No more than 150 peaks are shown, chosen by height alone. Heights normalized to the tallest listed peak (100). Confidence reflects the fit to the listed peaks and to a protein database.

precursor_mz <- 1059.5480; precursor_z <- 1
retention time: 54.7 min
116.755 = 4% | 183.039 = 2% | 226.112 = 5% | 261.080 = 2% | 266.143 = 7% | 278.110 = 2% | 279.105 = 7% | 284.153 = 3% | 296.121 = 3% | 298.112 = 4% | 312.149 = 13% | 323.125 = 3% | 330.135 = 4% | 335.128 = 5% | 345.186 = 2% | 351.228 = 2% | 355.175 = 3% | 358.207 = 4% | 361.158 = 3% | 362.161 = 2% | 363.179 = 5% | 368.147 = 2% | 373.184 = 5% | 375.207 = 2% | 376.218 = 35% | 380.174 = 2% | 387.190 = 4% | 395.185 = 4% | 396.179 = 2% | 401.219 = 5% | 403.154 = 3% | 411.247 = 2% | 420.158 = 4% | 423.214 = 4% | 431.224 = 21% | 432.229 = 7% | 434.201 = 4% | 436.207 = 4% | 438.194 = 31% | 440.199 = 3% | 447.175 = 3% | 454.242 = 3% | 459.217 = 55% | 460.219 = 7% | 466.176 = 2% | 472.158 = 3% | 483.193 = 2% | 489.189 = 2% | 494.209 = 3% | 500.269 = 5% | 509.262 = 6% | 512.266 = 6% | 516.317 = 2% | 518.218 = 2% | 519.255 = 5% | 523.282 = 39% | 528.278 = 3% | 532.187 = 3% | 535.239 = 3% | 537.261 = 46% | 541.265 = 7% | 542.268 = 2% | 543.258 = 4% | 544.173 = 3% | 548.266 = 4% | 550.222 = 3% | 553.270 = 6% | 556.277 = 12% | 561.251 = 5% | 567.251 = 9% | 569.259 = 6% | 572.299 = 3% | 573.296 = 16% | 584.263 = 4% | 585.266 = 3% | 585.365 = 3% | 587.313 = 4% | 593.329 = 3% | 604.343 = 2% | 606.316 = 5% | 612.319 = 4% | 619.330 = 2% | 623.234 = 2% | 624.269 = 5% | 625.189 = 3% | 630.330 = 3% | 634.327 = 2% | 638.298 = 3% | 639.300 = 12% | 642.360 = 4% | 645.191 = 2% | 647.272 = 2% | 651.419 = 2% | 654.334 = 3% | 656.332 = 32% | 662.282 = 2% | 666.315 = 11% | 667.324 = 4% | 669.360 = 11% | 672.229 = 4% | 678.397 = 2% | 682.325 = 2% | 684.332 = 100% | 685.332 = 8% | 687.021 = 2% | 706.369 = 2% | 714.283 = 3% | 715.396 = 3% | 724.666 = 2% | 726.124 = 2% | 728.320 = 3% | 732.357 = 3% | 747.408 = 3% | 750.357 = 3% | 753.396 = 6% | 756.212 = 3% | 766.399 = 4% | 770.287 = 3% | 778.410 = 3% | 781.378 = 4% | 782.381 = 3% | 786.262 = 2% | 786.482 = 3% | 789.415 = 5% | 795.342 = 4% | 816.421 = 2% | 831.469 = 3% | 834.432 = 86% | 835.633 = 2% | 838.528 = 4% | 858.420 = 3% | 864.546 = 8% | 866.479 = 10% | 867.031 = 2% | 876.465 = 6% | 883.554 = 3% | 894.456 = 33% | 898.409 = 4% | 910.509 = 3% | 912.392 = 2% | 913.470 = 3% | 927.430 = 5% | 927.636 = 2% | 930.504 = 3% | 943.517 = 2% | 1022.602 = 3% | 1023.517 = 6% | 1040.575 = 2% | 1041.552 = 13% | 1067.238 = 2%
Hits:
1. PQPDVFPLF: near certain
Modifications: none
Theoretical neutral mass: 1058.5437 Da
Precursor error: -2.8 ppm
Backbone bonds with an ion: 6 of 8
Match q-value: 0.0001
Protein's organism: Homo sapiens
Observed mass: 1058.541 Da
Order not fixed by the main ion series: P1-Q2, P3-D4
Annotation: b2 (226.112), internal PDV (312.149), y3-H2O (358.207), internal DVF (362.161), y3 (376.218), b4 (438.194), internal PDVF (459.217), internal PDVF isotope (460.219), a5 (509.262), b5-H2O (519.255), y4 (523.282), b5 (537.261), internal PDVFP (556.277), a6 (656.332), b6-H2O (666.315), b6-H2O isotope (667.324), internal PDVFPL (669.360), b6 (684.332), b6 isotope (685.332), b7 (781.378), b7 isotope (782.381), y7-H2O (816.421), y7 (834.432), b8-H2O (876.465), b8 (894.456)

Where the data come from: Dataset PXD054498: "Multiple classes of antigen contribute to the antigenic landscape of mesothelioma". Taxonomy: Homo sapiens. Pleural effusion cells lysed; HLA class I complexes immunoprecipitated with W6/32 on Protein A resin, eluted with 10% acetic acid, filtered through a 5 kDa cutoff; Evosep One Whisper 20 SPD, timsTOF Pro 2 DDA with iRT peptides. The sample: material: pleural effusion cells; clinical group: epithelioid malignant pleural mesothelioma; extract: HLA class I peptides (W6/32 immunoprecipitation). Was there a digestion step? No, the peptides were measured without protease treatment. Which instrument? Bruker Daltonics timsTOF series.